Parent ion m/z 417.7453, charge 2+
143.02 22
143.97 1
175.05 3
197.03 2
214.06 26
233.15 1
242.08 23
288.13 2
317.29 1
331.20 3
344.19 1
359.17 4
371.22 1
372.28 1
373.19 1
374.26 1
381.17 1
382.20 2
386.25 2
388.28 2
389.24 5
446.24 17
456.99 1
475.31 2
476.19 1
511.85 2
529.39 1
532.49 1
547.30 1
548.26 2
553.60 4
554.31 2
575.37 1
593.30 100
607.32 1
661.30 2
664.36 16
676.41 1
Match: LGAFSALR
Conf.: 0.99
Next best: none
Modified residues: none
Chemical formula: C38H63N11O10
Intensity explained: 83%
Bonds covered: 6 of 7
Species: Mus musculus
Residues the ladder does not order: L1-G2
Ion assignments: 143.02 [a2] | 175.05 [y1] | 214.06 [a3] | 242.08 [b3] | 288.13 [y2] | 359.17 [y3] | 389.24 [b4] | 446.24 [y4] | 593.30 [y5] | 664.36 [y6]

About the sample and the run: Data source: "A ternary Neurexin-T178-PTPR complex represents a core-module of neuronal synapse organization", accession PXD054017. Species listed for the study: Mus musculus and Rattus norvegicus. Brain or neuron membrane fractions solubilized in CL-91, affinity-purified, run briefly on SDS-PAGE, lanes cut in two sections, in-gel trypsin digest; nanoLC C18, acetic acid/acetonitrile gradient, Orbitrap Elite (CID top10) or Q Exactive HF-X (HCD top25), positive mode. Sample conditions: material: brain membrane fraction; treatment: affinity purification with anti-NRX1-3; method: Orbitrap Elite, CID top10. The protease here was trypsin. Low-resolution MS/MS; allow 0.5 m/z on fragment masses.